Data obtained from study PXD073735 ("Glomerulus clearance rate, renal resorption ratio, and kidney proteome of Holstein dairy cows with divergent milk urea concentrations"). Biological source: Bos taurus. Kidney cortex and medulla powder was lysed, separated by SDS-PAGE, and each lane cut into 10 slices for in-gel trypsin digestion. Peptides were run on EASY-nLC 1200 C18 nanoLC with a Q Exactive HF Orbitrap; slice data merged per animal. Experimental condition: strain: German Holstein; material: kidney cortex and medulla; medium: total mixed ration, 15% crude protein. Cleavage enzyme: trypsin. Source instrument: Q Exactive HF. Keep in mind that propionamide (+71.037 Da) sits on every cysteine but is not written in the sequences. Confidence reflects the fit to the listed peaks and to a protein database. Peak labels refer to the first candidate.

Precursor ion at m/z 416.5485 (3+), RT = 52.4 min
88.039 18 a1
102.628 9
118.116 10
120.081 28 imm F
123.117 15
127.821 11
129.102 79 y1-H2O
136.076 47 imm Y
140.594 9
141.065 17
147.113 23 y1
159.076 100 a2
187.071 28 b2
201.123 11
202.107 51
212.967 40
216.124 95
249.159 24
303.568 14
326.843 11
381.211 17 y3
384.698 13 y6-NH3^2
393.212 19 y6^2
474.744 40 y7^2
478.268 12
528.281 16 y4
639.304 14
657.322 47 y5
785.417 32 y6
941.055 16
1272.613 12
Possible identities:
- DAIYKEFSFK, firm
PTMs: none
Chemical formula: C60H86N12O17
Monoisotopic mass: 1246.6234 Da
Matched intensity: 58%
Bonds covered: 7 of 9
Precursor neutral mass: 1246.624 Da